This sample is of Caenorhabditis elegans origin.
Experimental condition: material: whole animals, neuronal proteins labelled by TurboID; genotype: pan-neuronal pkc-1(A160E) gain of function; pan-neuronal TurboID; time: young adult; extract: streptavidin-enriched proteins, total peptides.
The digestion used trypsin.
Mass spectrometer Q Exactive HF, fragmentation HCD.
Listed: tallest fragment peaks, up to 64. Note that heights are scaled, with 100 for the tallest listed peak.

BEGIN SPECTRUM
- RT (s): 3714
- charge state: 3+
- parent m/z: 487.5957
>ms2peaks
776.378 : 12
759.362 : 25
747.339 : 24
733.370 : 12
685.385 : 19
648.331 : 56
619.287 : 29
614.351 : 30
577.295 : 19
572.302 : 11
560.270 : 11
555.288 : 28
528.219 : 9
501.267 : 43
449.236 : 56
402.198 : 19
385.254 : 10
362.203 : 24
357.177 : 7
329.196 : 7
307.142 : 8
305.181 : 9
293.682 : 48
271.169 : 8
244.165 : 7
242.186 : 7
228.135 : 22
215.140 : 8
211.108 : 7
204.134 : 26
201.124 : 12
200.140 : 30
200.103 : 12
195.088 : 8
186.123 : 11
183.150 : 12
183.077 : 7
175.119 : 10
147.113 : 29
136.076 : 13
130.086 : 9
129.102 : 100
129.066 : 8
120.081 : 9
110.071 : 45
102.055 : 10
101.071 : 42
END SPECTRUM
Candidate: TGKDVIAQAQSGTGK, probability 99%
Formula: C60H105N19O23; Monoisotopic mass: 1459.7631 Da; Precursor mass error: +1.5 ppm; Backbone bonds with an ion: 11 of 14; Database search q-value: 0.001; Taxon: Caenorhabditis elegans; Observed mass: 1459.765 Da; Peptide ends: one end was not made by the enzyme; Stretches of unproven order: T1-D4
Explained peaks: imm. Q (101.071), y1-H2O (129.102), y1-NH3 (130.086), y1 (147.113), y2-H2O (186.123), int. AQ (200.103), y2 (204.134), y3 (305.181), y4 (362.203), b4 (402.198), y5 (449.236), b5 (501.267), y6-NH3 (560.270), y6 (577.295), b6 (614.351), y7 (648.331), b7 (685.385), y8-NH3 (759.362)